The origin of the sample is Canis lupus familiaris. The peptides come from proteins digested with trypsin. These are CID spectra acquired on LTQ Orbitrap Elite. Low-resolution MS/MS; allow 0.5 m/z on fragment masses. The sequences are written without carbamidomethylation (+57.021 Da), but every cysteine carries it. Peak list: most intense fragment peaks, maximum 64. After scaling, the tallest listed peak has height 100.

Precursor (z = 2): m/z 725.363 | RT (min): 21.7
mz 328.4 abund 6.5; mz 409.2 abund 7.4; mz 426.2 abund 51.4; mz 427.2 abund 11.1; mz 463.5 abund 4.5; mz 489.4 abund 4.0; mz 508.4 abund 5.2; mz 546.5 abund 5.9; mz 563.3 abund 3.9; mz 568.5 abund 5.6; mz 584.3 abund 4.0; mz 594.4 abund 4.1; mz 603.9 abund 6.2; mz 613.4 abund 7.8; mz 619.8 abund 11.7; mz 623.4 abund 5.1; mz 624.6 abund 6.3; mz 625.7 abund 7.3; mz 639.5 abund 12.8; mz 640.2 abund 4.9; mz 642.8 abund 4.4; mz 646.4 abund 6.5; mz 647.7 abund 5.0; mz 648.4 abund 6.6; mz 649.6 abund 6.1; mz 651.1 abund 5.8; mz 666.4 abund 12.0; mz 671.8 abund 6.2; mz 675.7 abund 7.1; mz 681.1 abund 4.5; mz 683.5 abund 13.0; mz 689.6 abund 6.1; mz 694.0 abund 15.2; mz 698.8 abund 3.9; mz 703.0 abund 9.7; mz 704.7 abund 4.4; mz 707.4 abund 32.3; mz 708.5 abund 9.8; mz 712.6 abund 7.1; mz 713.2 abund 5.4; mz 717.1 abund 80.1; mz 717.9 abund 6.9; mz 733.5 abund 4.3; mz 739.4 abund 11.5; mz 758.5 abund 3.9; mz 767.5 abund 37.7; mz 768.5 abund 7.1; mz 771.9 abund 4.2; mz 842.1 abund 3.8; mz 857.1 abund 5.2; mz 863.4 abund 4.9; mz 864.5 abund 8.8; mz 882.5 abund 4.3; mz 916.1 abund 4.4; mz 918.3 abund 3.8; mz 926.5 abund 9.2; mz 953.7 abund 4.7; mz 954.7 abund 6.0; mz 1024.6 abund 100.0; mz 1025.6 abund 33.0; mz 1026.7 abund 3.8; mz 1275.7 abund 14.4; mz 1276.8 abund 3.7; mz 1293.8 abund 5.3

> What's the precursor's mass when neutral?
1448.711 Da; that is (m/z − 1.00728) times 2.

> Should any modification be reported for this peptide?
No, there is none to report.

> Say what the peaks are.
y5 at 489.4; y7 at 683.5; y9 at 882.5; y10 at 953.7; y11 at 1024.6; y14 at 1293.8; b4 at 426.2; b7 at 639.5; b8 at 767.5; b9 at 864.5; b14 at 1275.7; y7-NH3 at 666.4; b4-NH3 at 409.2; a8 at 739.4; b4 isotope at 427.2; b8 isotope at 768.5; y11 isotope at 1025.6

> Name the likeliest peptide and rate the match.
  RGPDAAAQPPGGAER (confidence 99%)

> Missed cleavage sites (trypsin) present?
It contains 1, located after R1.

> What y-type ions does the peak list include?
y5, y7, y9, y10, y11 and y14.